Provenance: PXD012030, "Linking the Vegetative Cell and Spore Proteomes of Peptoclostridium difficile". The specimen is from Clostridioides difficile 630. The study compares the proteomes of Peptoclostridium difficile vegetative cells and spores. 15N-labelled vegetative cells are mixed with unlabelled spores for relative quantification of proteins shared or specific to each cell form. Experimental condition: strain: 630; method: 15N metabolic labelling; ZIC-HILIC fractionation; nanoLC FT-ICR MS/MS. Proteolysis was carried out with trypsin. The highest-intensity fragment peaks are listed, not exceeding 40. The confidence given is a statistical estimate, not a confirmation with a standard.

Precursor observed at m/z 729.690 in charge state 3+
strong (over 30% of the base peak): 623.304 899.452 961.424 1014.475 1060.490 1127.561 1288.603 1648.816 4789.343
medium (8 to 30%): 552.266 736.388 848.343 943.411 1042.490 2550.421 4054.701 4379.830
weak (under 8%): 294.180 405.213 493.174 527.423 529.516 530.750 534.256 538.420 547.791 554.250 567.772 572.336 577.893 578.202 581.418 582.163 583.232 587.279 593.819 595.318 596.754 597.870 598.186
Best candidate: LGGDDFDQIVIDYLAEEFK
Match probability: 99%
Not ruled out: nothing close
PTMs: none; Matched intensity: 77%; Bonds covered: 9 of 18; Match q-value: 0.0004; Protein match: Chaperone protein DnaK (dnaK, Q182E8); Protein positions: 199-217; Organism: Clostridioides difficile; Residues whose order the peaks leave open: L1-Q8, F18-K19
Annotated peaks: 1014.475 -> y8, 1127.561 -> y9, 1060.490 -> b10, 961.424 -> b9, 899.452 -> y7, 623.304 -> y5, 1288.603 -> b12, 736.388 -> y6, 848.343 -> b8, 943.411 -> b9-H2O, 1042.490 -> b10-H2O, 552.266 -> y4, 534.256 -> y4-H2O, 405.213 -> y3-H2O, 294.180 -> y2